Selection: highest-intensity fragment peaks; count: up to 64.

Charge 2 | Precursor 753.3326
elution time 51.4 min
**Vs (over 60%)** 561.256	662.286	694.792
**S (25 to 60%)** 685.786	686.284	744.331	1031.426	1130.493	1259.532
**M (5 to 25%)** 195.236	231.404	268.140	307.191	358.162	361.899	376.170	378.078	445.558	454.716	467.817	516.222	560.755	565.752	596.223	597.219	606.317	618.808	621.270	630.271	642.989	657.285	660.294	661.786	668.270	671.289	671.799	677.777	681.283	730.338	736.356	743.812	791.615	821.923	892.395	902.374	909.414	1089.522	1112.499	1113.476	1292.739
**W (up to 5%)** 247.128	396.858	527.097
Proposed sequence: ADTENKENEVEEV - confident, 99%
PTMs: none
Explained intensity: 51%
Bonds covered: 6 of 12
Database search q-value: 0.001
Precursor neutral mass: 1504.651 Da
Marked peaks: 247.128 y(2) | 376.170 y(3) | 660.294 y(11)^2+ | 902.374 b(8) | 1031.426 b(9) | 516.222 b(9)^2+ | 1130.493 b(10) | 565.752 b(10)^2+ | 1259.532 b(11) | 630.271 b(11)^2+ | 694.792 b(12)^2+ | 358.162 y(3)-H2O | 1112.499 b(10)-H2O | 1113.476 b(10)-NH3 | 621.270 b(11)-H2O^2+ | 685.786 b(12)-H2O^2+ | 686.284 b(12)-NH3^2+ | 744.331 p-H2O^2+

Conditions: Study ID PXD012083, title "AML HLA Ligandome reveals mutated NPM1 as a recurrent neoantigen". The material is from Homo sapiens. Which protease was used? None; the peptides were measured undigested. Fragmented using CID.